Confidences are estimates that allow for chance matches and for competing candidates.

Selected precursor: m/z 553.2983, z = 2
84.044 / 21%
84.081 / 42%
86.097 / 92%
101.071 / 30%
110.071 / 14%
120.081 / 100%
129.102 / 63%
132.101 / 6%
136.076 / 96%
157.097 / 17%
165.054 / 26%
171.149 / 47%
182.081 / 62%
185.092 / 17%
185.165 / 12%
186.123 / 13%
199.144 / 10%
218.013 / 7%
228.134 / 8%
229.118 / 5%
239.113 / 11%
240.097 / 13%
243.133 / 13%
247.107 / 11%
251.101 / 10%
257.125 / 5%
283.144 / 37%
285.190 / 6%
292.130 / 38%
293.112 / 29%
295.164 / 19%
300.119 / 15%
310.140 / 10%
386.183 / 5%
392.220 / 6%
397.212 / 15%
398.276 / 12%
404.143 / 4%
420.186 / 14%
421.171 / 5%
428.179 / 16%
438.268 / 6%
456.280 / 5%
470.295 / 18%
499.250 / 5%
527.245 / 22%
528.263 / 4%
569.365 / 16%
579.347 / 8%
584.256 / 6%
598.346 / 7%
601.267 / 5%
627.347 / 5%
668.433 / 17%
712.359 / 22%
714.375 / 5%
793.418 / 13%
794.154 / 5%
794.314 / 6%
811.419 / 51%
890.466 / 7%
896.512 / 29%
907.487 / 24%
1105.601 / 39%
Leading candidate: PSDQVGKVIY (confident)
Calculated mass: 1104.5815 Da; Precursor mass error: +0.5 ppm; Share of listed intensity explained: 47%; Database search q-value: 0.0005; Protein match: Cystathionine beta-synthase (CBS, P35520); Position in protein: 475-484; Protein's organism: Homo sapiens
Matched peaks:
84.044 → Q-NH3 immonium
84.081 → K-NH3 immonium
86.097 → L/I immonium
101.071 → Q immonium
136.076 → Y immonium
157.097 → a2
182.081 → y1
185.092 → b2
285.190 → internal-VGK
295.164 → y2
300.119 → b3
397.212 → b8-H2O++
398.276 → internal-GKVI
428.179 → b4
499.250 → a5
527.245 → b5
579.347 → y5
584.256 → b6
712.359 → b7
793.418 → b8-H2O
811.419 → b8
907.487 → b9-NH3

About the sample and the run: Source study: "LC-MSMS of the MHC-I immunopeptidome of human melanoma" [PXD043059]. Organism: Homo sapiens. The experiment did not involve protease digestion of the sample. MS used: orbitrap.